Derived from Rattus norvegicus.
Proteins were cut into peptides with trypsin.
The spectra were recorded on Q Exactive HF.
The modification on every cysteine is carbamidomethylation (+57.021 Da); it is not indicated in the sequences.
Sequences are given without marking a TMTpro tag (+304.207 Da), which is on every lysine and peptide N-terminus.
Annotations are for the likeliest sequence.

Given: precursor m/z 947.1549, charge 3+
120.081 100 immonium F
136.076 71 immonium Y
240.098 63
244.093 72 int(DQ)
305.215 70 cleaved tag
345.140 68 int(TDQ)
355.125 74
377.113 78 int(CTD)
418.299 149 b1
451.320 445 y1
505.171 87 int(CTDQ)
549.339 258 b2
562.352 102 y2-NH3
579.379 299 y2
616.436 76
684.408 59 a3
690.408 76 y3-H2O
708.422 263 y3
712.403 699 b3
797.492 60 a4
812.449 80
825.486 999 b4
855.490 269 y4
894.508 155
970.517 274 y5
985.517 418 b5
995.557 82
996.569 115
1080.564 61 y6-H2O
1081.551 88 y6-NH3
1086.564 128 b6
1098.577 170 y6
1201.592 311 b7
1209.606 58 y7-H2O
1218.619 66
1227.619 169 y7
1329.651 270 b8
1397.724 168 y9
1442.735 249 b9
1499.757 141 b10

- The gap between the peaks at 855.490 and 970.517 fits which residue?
  A residue mass of 115.027, that of aspartate (D), matches the observed gap of 115.027.

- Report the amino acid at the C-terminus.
  Lysine, i.e. K.

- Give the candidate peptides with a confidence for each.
  1) LMYICTDQLGLEQDFEQK (99%)